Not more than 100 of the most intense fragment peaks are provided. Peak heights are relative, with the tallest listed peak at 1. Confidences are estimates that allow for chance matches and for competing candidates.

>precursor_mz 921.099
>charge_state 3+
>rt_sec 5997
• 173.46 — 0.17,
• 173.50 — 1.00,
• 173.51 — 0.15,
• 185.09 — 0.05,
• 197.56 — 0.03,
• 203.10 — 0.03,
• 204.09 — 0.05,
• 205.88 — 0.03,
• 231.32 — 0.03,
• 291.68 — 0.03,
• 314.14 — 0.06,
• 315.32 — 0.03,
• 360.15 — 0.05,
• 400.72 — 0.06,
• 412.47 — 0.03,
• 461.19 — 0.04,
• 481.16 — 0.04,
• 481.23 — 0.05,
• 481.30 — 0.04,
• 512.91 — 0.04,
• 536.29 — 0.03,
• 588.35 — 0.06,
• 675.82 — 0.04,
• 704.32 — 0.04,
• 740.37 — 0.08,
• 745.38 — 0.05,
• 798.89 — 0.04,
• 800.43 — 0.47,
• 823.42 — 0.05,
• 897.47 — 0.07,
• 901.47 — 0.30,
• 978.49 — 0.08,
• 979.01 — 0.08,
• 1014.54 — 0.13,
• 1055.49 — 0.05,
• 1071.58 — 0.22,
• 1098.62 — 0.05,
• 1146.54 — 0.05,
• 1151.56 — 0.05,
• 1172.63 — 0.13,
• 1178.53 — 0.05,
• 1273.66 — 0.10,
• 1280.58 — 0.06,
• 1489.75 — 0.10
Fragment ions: 185.09 b2-18; 203.10 b2; 314.14 b3-18; 400.72 y6(2+); 461.19 b4; 536.29 y9(2+); 588.35 y4; 745.38 y13(2+); 800.43 y6; 823.42 y15(2+); 901.47 y7; 978.49 y17(2+); 1071.58 y9; 1172.63 y10; 1273.66 y11; 1489.75 y13
Ranking:
#1 TTEEC(+58.01)LAYFGVSETTGLTPDQVK(+58.01)R (prob. 35%)
Neutral mass: 2760.275 Da

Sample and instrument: Material from Sus scrofa was analysed. Experimental condition: material: vocal fold; treatment: native (not decellularized). Proteins were proteolysed with trypsin. The experiment used Orbitrap Fusion as its mass spectrometer.